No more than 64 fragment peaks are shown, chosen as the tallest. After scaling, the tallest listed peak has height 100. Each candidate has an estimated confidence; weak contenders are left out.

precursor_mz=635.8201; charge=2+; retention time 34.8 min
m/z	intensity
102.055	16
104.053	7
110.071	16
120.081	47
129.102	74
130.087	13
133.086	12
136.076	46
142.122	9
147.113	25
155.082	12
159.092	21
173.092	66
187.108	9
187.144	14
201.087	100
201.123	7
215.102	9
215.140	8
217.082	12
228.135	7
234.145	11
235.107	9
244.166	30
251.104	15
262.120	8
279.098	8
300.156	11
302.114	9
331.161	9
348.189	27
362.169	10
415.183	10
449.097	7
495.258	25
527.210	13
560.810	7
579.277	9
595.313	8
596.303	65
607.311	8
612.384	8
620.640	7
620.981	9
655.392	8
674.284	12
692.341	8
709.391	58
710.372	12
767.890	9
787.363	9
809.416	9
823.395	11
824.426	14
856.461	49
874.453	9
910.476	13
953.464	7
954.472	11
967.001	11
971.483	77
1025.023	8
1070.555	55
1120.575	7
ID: AEVDFLTFNSK
Confidence: 99%
Lower-ranked matches: none
Chemical formula: C58H87N13O19
Intensity explained: 64%
Backbone bonds with an ion: 9 of 10
Protein: Major royal jelly protein (Celly_0376, F0RI85)
Species: Cellulophaga lytica
Fragment matches:
y1	147.113
y2	234.145
y3	348.189
y4	495.258
y5	596.303
y6	709.391
y7	856.461
y8	971.483
y9	1070.555
b2	201.087
b3	300.156
b4	415.183
y1-18	129.102
y1-17	130.087
y3-17	331.161
y5-17	579.277
a2	173.092
internal-VD-28	187.108
internal-LT-28	187.144
internal-VD	215.102
internal-LT	215.140
internal-FN	262.120
internal-VDF	362.169
immonium E	102.055
immonium F	120.081

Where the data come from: Organisms in this study: Cellulophaga lytica and Pseudosulfitobacter pseudonitzschiae. Sample conditions: material: cells from agar colonies; medium: RMAR agar (1.2% agar). Cleavage enzyme: trypsin. Instrument: Orbitrap Exploris 480 (fragmentation by HCD).